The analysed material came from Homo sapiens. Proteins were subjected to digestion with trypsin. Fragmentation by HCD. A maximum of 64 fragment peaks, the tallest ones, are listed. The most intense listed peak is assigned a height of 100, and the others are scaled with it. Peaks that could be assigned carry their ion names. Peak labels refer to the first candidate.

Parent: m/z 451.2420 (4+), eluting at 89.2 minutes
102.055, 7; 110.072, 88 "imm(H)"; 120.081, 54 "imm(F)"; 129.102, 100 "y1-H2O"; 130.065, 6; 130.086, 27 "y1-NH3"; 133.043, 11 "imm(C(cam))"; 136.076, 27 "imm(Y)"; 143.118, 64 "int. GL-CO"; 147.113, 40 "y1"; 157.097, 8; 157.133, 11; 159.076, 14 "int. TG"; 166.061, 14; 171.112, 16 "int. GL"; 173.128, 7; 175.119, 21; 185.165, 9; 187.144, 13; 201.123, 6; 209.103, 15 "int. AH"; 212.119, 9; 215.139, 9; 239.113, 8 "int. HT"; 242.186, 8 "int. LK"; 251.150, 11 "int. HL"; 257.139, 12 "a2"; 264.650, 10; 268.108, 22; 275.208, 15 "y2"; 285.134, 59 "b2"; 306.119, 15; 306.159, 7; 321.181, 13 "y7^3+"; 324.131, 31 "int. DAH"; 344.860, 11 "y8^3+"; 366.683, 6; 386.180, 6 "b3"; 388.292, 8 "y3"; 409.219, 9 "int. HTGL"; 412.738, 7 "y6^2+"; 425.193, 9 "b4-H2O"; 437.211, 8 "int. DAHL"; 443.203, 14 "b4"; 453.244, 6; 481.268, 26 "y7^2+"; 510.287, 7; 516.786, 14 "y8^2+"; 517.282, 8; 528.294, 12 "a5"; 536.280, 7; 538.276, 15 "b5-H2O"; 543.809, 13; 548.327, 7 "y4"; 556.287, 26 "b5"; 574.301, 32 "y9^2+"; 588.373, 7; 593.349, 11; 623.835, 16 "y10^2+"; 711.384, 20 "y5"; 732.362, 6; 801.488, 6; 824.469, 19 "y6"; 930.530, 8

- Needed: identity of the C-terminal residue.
  Residue: lysine (K).

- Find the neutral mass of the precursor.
  From (m/z − 1.00728) × 4 we get 1800.939 Da.

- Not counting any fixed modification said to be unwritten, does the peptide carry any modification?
  Yes, it bears carbamidomethylation on C12.

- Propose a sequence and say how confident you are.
  1. FHTGLVDAHLYC(+57.02)LKK (0.99)

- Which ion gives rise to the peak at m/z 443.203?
  m/z: 443.203 | Ion: b4 | Description: the first 4 residues (FHTG), charge 1+

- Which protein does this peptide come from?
  Translation initiation factor eIF2B subunit gamma (EIF2B3, Q9NR50), residues 195 to 209.

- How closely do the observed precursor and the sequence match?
  The calculated m/z equals 451.2409; accordingly, the error equals +2.4 ppm.